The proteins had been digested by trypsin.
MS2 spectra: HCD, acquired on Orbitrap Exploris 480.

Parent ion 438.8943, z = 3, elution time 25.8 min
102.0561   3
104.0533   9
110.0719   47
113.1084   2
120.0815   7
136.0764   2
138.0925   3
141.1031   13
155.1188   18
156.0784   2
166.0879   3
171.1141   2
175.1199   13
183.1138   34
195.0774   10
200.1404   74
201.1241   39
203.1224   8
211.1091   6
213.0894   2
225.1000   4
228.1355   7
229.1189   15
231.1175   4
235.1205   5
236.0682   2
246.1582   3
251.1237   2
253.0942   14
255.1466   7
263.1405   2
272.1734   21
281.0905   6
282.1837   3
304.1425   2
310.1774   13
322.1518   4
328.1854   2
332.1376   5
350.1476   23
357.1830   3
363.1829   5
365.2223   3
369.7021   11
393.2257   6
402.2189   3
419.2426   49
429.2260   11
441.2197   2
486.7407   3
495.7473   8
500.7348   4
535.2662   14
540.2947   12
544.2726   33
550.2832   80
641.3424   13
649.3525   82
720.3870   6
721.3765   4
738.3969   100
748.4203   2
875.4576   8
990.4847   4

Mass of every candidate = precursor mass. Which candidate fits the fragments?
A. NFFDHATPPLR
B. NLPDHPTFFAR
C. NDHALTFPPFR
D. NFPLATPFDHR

B. How many b and y ions does each candidate match? 1 for A, 13 for B, 2 for C and 1 for D.

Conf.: almost certain, 99%
Annotation: 175.1199 (y1) | 246.1582 (y2) | 393.2257 (y3) | 540.2947 (y4) | 641.3424 (y5) | 738.3969 (y6) | 369.7021 (y6(2+)) | 875.4576 (y7) | 990.4847 (y8) | 495.7473 (y8(2+)) | 544.2726 (y9(2+)) | 363.1829 (y9(3+)) | 228.1355 (b2) | 535.2662 (b9(2+)) | 720.3870 (y6-H2O) | 721.3765 (y6-NH3) | 429.2260 (y7-H2O(2+)) | 486.7407 (y8-H2O(2+)) | 211.1091 (b2-NH3) | 200.1404 (a2) | 213.0894 (internal PD) | 225.1000 (internal DH-CO) | 235.1205 (internal HP) | 253.0942 (internal DH) | 350.1476 (internal PDH) | 110.0719 (H immonium) | 120.0815 (F immonium)
Looks chimeric with: EVVMFPR (2+, m/z 439.24): 229.1189 (b2) | 272.1734 (y2) | 419.2426 (y3) | 550.2832 (y4) | 649.3525 (y5) | 748.4203 (y6)